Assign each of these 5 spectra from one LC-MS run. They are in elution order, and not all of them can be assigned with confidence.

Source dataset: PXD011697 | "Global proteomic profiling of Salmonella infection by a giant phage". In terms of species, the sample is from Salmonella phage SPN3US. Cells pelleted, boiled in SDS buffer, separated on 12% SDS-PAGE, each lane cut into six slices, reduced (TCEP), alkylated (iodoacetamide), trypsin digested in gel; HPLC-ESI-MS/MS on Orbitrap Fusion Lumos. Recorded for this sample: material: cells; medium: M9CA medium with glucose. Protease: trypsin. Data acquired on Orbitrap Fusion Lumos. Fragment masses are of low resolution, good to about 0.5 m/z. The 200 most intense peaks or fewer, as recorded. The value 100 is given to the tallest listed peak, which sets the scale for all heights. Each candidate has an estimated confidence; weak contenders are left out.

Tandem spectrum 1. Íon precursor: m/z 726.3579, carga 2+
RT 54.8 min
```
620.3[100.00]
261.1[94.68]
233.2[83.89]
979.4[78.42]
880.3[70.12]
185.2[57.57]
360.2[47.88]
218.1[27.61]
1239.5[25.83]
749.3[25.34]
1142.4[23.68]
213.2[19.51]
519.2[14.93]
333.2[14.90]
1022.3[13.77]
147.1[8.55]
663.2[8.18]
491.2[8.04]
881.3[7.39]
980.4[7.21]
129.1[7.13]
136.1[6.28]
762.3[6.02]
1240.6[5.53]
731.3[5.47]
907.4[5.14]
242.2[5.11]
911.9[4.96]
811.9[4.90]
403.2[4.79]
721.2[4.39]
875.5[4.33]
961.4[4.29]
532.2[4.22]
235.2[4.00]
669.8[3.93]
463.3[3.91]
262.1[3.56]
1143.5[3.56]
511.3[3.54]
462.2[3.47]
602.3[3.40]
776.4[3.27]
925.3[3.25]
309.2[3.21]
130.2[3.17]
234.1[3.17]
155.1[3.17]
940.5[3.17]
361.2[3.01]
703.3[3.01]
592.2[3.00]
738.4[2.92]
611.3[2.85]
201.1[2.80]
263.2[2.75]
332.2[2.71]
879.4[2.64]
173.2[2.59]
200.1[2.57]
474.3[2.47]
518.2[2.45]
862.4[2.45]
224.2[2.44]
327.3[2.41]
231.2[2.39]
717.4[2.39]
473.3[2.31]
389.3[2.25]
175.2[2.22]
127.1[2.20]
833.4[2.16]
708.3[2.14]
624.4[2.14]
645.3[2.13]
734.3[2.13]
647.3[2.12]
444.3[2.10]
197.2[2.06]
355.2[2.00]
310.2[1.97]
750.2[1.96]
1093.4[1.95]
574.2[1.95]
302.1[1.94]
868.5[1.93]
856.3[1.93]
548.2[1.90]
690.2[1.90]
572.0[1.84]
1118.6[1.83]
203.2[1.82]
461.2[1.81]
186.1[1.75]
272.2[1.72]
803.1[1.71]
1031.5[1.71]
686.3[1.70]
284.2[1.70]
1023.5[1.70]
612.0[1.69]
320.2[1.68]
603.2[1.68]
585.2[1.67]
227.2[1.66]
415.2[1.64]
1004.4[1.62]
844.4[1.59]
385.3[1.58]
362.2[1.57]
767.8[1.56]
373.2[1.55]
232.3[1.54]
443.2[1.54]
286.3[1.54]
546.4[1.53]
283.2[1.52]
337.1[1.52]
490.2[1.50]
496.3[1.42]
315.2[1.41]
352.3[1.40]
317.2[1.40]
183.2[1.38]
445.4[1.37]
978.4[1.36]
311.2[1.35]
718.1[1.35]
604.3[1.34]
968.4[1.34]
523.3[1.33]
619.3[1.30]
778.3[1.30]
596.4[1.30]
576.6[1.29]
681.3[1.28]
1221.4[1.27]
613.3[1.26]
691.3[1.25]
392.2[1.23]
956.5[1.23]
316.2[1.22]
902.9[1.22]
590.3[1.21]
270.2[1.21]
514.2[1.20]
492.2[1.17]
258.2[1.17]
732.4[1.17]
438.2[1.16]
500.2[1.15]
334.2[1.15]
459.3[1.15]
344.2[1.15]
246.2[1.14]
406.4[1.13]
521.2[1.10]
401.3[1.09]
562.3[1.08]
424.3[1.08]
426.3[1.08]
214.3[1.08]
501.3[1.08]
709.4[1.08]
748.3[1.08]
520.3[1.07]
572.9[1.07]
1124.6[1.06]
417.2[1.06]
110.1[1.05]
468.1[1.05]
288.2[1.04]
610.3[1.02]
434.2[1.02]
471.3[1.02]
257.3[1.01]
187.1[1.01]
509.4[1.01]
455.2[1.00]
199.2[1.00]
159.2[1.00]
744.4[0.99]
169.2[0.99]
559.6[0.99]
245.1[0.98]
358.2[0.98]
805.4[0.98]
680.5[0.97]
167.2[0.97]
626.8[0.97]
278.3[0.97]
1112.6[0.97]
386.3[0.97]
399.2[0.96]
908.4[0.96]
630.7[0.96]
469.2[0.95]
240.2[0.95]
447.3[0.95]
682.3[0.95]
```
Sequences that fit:
- IVPYVMETGEN(deam)AK (confidence 0.98)
Mods: deamidation on N11
Formula: C64H102N14O22S
Share of listed intensity explained: 50%
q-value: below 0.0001
Stretches of unproven order: none
Peak labels: 147.1 y1; 218.1 y2; 333.2 y3; 462.2 y4; 519.2 y5; 620.3 y6; 749.3 y7; 880.3 y8; 979.4 y9; 1142.4 y10; 1239.5 y11; 669.8 y12^2+; 213.2 b2; 473.3 b4; 703.3 b6; 129.1 y1-H2O; 200.1 y2-H2O; 201.1 y2-NH3; 444.3 y4-H2O; 602.3 y6-H2O; 731.3 y7-H2O; 862.4 y8-H2O; 961.4 y9-H2O; 185.2 a2; 717.4 p-H2O^2+; 136.1 Imm-Y; 520.3 y5 M+1; 603.2 y6-H2O M+1; 732.4 y7-H2O M+1; 750.2 y7 M+1; 881.3 y8 M+1; 980.4 y9 M+1; 1143.5 y10 M+1; 1240.6 y11 M+1

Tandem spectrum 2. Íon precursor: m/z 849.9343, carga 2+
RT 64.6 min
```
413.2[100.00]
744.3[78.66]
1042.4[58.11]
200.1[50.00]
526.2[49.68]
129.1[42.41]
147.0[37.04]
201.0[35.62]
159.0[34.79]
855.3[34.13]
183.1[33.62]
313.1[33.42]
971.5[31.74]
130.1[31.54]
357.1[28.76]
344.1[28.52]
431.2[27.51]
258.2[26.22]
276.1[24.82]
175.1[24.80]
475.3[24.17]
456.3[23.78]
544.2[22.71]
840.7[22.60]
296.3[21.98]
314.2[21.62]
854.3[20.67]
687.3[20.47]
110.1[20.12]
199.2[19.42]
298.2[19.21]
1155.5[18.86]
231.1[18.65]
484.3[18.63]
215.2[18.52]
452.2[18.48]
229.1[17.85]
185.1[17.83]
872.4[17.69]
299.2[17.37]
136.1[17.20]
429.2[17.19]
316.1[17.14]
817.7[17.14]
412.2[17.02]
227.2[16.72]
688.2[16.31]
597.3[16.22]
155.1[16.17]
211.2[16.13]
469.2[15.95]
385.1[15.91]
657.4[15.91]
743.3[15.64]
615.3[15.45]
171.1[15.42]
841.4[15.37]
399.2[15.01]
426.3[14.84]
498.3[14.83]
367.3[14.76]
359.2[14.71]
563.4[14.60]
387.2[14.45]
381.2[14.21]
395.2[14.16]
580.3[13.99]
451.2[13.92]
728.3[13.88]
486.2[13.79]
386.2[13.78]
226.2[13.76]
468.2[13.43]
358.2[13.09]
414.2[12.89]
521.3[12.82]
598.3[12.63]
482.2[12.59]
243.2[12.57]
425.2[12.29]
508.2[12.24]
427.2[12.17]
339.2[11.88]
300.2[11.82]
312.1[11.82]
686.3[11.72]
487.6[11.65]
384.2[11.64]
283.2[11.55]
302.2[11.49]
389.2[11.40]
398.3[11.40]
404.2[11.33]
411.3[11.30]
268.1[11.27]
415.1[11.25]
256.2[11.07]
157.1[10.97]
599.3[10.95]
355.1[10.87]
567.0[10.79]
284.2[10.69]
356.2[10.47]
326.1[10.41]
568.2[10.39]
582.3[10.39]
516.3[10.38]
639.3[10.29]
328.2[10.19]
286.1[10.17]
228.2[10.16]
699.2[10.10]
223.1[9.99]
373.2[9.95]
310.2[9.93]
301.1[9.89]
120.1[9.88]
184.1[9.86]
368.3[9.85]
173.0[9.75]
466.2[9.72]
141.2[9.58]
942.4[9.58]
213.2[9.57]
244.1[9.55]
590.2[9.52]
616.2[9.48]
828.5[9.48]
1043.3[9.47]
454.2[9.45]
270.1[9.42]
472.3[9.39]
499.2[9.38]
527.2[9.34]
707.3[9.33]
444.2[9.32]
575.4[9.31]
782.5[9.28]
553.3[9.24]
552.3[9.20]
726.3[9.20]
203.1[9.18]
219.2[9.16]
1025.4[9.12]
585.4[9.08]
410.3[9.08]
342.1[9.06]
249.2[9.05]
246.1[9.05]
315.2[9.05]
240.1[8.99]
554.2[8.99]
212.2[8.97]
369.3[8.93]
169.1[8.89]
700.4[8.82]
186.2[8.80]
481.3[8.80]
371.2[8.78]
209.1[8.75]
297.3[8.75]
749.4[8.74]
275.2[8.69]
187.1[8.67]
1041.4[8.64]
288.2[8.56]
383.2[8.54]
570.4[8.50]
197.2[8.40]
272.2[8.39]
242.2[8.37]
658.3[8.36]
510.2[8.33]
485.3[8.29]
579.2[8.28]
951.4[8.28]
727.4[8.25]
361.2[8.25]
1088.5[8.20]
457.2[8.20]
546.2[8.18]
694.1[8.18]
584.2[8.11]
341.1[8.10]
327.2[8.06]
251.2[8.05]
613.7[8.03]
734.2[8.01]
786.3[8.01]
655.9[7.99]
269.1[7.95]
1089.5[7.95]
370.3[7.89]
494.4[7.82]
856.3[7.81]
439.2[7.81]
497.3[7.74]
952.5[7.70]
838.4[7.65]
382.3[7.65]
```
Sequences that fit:
- DDLSLIAVQGPN(deam)AQEK (confidence 0.90)
- DDLSLIAVQ(deam)GPNAQEK (confidence 0.05)
The site of the modification is ambiguous.
Mods: deamidation on N12
Formula: C72H119N19O28
Share of listed intensity explained: 25%
Stretches of unproven order: D1-L3
Peak labels, taking the likeliest candidate: 147.0 y1; 276.1 y2; 404.2 y3; 475.3 y4; 590.2 y5; 687.3 y6; 744.3 y7; 872.4 y8; 971.5 y9; 1042.4 y10; 1155.5 y11; 344.1 b3; 431.2 b4; 544.2 b5; 657.4 b6; 728.3 b7; 129.1 y1-H2O; 326.1 b3-H2O; 413.2 b4-H2O; 526.2 b5-H2O; 639.3 b6-H2O; 316.1 a3; 516.3 a5; 414.2 b4-H2O M+1; 527.2 b5-H2O M+1; 658.3 b6 M+1; 1043.3 y10 M+1

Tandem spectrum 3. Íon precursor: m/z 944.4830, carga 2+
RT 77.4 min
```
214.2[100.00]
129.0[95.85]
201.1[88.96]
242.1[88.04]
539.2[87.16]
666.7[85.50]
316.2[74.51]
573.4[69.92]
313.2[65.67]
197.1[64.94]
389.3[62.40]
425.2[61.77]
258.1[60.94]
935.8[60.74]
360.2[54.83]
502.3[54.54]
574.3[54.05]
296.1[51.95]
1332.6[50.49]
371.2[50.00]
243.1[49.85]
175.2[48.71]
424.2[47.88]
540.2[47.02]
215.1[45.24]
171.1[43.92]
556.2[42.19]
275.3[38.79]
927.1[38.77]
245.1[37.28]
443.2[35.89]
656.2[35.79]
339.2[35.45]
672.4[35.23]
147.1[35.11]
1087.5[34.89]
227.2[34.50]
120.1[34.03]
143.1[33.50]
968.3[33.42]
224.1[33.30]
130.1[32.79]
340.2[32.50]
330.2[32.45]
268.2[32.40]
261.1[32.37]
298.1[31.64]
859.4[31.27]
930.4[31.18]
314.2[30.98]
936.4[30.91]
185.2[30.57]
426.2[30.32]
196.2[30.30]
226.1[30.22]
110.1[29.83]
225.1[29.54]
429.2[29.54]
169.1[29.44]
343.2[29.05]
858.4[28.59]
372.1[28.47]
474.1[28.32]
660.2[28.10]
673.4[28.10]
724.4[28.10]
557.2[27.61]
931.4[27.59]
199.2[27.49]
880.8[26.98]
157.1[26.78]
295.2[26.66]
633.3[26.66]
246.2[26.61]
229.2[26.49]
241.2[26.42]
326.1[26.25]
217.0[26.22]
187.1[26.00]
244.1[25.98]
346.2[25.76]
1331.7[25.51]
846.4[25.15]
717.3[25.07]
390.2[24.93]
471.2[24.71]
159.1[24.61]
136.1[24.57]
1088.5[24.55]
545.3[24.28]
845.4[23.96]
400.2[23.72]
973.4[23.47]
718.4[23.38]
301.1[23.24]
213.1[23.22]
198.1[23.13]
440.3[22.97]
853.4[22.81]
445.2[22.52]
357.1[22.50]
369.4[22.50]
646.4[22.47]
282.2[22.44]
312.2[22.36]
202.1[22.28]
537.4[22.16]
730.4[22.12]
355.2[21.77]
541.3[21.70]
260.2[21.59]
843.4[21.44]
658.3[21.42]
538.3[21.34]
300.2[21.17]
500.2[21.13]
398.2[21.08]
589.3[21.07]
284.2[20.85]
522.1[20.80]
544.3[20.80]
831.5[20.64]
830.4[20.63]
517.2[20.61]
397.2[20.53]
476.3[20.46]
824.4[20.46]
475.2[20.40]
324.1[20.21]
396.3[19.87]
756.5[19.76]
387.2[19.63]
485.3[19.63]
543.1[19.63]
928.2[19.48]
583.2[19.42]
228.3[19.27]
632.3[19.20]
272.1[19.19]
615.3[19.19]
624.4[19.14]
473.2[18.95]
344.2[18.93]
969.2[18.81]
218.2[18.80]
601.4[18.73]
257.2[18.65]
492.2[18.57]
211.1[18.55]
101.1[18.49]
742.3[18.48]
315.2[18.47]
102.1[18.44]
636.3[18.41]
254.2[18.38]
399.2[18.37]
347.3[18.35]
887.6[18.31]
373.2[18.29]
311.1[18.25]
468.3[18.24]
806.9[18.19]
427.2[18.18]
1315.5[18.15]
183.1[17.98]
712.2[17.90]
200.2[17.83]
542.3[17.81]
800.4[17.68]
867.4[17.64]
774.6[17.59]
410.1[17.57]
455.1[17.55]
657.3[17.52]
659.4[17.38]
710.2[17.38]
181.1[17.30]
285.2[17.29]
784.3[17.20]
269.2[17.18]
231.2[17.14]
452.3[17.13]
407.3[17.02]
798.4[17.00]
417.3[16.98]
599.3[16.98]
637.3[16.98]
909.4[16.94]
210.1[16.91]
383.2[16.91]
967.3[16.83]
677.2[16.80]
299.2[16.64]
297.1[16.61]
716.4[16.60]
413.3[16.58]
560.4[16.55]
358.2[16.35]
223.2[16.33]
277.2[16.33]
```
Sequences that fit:
- QLAEDPFNN(deam)WVALNKK (confidence 0.70)
- QLAEDPFN(deam)NWVALNKK (confidence 0.15)
The site of the modification is ambiguous.
Peak labels, taking the likeliest candidate: 147.1 y1; 275.3 y2; 389.3 y3; 502.3 y4; 573.4 y5; 672.4 y6; 858.4 y7; 1087.5 y9; 1331.7 y11; 242.1 b2; 313.2 b3; 557.2 b5; 1315.5 b11; 257.2 y2-H2O; 371.2 y3-H2O; 485.3 y4-NH3; 224.1 b2-H2O; 295.2 b3-H2O; 296.1 b3-NH3; 424.2 b4-H2O; 539.2 b5-H2O; 636.3 b6-H2O; 784.3 b7-NH3; 101.1 a1; 214.2 a2; 935.8 p-H2O^2+; 120.1 Imm-F; 159.1 Imm-W; 1088.5 y9 M+1

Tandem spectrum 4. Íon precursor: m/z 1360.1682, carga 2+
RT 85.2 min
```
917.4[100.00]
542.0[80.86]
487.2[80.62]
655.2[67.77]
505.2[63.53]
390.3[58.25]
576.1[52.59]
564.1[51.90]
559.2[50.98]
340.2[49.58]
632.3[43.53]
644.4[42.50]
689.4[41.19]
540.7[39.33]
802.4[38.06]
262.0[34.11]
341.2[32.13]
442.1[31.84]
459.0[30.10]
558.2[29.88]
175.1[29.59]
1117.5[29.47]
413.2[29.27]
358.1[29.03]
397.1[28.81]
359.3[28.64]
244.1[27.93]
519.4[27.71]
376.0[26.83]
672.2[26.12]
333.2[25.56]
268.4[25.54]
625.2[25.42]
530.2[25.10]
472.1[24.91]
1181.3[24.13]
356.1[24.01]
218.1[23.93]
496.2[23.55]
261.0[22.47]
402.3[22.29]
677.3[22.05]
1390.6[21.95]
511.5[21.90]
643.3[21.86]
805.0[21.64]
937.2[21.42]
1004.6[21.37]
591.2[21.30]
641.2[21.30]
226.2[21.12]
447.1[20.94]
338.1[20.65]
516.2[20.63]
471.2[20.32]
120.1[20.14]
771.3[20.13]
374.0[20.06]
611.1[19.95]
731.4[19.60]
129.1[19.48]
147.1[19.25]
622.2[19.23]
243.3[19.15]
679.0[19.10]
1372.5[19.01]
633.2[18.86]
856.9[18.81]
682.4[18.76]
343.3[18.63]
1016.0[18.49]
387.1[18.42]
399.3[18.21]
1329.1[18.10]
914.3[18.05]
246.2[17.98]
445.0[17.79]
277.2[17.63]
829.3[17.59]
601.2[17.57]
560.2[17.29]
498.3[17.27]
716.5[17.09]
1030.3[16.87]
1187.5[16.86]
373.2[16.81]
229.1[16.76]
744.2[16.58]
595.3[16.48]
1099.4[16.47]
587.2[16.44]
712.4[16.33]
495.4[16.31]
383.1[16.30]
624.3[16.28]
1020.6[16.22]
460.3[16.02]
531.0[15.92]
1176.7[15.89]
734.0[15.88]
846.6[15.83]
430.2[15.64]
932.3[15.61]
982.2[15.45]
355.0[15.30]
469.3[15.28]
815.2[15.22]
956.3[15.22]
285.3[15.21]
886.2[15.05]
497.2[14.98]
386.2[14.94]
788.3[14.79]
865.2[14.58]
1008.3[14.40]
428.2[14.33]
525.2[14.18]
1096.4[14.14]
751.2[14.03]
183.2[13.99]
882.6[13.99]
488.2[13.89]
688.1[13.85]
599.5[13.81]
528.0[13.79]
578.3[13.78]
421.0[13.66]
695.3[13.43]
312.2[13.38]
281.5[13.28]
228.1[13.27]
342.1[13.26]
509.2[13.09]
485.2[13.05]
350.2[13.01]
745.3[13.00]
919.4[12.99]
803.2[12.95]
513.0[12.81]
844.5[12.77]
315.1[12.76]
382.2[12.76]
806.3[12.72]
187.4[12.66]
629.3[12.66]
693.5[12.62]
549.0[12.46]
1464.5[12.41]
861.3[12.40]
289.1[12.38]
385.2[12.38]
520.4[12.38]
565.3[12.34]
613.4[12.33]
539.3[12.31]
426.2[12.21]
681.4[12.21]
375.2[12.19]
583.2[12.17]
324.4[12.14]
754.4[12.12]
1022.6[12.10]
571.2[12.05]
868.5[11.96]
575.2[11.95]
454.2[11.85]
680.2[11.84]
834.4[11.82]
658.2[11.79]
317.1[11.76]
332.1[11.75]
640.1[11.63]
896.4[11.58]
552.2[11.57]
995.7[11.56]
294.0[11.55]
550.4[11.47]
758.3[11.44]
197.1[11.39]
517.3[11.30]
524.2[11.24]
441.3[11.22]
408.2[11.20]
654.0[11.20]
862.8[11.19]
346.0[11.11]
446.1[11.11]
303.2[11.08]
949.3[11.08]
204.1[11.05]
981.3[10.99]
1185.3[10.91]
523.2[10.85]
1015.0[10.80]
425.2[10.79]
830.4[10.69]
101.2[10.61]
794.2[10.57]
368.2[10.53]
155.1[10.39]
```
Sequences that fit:
- ENNFALPAVNC(cam)VGTDSIN(deam)AVLETAAK (confidence 0.99)
Mods: carbamidomethylation on C11 and deamidation on N18
Formula: C116H187N31O42S
Share of listed intensity explained: 23%
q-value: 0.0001
Stretches of unproven order: E1-N2, P7-V9, N10-V12, G13-D15, S16-I17, L21-E22
Peak labels: 147.1 y1; 218.1 y2; 289.1 y3; 390.3 y4; 632.3 y6; 731.4 y7; 802.4 y8; 917.4 y9; 1117.5 y11; 1390.6 y14; 244.1 b2; 358.1 b3; 505.2 b4; 576.1 b5; 689.4 b6; 956.3 b9; 340.2 b3-H2O; 487.2 b4-H2O; 558.2 b5-H2O; 559.2 b5-NH3; 672.2 b6-NH3; 758.3 a7; 829.3 a8; 120.1 Imm-F; 560.2 b5-NH3 M+1; 633.2 y6 M+1

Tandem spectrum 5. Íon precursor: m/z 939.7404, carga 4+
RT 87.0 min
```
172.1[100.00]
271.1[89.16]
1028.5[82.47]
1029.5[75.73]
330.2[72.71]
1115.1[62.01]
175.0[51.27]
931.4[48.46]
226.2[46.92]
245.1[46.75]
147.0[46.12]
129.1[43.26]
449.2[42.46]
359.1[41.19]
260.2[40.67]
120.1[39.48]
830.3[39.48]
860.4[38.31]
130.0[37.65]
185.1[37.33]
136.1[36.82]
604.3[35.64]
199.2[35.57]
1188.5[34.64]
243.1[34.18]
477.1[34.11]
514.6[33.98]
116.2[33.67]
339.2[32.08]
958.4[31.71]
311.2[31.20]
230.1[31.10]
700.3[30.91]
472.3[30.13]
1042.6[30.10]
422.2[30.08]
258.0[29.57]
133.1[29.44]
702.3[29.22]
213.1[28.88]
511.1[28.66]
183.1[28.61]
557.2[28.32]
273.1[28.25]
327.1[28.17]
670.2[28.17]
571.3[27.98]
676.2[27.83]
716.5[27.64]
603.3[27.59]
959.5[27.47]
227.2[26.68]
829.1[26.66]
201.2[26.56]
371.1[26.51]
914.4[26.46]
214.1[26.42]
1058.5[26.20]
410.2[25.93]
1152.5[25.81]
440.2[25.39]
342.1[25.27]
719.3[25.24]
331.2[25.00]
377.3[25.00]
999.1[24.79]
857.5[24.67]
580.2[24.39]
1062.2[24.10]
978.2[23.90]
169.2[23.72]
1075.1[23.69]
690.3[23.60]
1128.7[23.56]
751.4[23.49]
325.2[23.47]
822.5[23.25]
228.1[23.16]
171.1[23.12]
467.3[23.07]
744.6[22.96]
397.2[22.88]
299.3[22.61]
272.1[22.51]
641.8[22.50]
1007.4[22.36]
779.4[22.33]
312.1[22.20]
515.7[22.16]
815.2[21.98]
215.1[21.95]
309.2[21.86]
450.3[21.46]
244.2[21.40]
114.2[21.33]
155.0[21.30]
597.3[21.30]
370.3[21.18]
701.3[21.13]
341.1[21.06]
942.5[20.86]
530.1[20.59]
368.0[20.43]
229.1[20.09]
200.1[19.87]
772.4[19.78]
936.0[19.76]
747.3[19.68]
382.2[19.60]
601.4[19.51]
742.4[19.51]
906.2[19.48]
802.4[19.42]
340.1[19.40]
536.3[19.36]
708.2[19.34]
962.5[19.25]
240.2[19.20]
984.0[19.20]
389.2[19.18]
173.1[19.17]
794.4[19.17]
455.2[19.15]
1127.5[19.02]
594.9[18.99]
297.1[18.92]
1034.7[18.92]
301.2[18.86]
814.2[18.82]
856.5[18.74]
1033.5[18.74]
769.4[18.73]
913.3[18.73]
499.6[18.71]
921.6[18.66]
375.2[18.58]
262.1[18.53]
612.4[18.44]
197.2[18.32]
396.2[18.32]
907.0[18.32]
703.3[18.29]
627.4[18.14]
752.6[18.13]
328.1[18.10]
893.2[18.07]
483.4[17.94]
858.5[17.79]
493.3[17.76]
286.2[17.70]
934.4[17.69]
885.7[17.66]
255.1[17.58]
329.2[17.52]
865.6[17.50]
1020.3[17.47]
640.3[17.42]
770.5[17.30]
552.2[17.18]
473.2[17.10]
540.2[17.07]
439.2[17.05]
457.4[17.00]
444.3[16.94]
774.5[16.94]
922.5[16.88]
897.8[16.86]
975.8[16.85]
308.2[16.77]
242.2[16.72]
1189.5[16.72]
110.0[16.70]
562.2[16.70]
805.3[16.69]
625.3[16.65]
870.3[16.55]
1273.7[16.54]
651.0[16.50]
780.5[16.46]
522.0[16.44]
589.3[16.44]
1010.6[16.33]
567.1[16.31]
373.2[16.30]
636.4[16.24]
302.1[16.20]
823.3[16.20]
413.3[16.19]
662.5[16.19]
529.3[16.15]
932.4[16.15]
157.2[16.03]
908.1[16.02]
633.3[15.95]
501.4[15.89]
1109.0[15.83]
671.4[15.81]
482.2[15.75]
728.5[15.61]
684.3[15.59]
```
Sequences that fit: not identified